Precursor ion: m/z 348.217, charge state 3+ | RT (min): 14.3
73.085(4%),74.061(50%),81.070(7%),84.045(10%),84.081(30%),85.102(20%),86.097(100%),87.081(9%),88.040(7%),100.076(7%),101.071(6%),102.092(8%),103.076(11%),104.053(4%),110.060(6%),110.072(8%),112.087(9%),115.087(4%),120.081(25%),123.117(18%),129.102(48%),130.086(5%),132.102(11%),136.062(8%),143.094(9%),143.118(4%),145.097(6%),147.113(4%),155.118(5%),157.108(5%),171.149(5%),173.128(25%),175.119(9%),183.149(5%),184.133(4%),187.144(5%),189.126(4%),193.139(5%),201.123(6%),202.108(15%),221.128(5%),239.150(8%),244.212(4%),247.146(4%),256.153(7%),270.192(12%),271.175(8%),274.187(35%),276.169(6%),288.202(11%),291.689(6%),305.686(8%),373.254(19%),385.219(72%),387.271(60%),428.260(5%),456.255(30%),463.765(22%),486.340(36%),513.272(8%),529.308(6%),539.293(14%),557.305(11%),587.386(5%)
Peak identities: 132.102 y1+ +I, 288.202 y2+ +R, 387.271 y3+ +V, 486.340 y4+ +V, 587.386 y5+ +T, 270.192 b2+ +RI, 385.219 b3+ +D, 456.255 b4+ +A, 557.305 b5+ +T, 271.175 y2-NH3+, 539.293 b5-H2O+, 428.260 a4+, 529.308 a5+, 74.061 imm. T, 86.097 imm. L/I, 88.040 imm. D, 112.087 imm. R-NH3
Putative peptide: RIDATVVRI - 99%
PTMs: none
Chemical formula: C45H83N15O13
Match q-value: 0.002
Protein match: CUB domain-containing protein 1 (CDCP1, Q9H5V8)
Measured neutral mass: 1041.629 Da
Order not fixed by the main ion series: R1-I2

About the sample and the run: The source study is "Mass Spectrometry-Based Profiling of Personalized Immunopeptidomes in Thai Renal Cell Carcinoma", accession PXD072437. Sample: Homo sapiens. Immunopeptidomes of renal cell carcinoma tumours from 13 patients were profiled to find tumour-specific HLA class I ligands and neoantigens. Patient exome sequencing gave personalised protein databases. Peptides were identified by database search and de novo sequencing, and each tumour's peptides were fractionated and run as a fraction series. Sample details: material: kidney tumour tissue; clinical group: renal cell carcinoma; extract: HLA class I immunopeptides (W6/32 immunoprecipitation); fraction: 3. No protease was added before measurement. The spectra were recorded on Q Exactive HF.